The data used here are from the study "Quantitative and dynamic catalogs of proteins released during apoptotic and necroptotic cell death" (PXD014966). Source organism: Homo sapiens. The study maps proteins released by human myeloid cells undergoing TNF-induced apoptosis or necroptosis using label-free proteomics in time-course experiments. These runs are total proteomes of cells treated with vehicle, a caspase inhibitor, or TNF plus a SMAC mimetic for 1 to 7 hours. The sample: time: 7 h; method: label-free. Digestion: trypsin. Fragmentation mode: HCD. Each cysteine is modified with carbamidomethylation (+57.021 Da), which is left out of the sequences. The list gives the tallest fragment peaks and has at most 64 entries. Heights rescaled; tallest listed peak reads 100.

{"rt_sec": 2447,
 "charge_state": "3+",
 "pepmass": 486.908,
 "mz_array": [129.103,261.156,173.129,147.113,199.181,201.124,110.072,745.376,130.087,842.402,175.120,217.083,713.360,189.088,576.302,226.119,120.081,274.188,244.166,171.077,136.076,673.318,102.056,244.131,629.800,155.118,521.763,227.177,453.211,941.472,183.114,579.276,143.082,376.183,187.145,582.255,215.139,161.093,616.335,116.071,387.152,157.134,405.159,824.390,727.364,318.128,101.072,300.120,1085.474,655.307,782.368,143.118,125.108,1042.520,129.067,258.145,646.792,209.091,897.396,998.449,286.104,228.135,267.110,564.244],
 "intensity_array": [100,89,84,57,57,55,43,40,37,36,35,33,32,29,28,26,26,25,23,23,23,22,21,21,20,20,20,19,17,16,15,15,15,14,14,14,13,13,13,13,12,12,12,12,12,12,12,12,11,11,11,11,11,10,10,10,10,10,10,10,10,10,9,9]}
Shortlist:
- LSTDTVEHSLDNK, 99%
Modifications: none
Elemental formula: C60H99N17O25
Theoretical neutral mass: 1457.6998 Da
Share of listed intensity explained: 61%
Cleavages seen: 11 of 12
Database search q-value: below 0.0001
Fragment annotation: 129.10: y1-H2O, 261.16: y2, 173.13: a2, 147.11: y1, 201.12: b2, 110.07: imm H, 130.09: y1-NH3, 842.40: y7, 217.08: internal TD, 713.36: y6, 189.09: internal ST, 576.30: y5, 171.08: internal ST-H2O, 673.32: y12 2+, 102.06: imm E, 244.13: y2-NH3, 629.80: y11 2+, 521.76: y9 2+, 453.21: internal VEHS, 941.47: y8, 183.11: b2-H2O, 579.28: y10 2+, 376.18: y3, 161.09: internal ST-CO, 824.39: y7-H2O, 318.13: internal TDT, 300.12: internal TDT-H2O, 1042.52: y9, 267.11: internal EH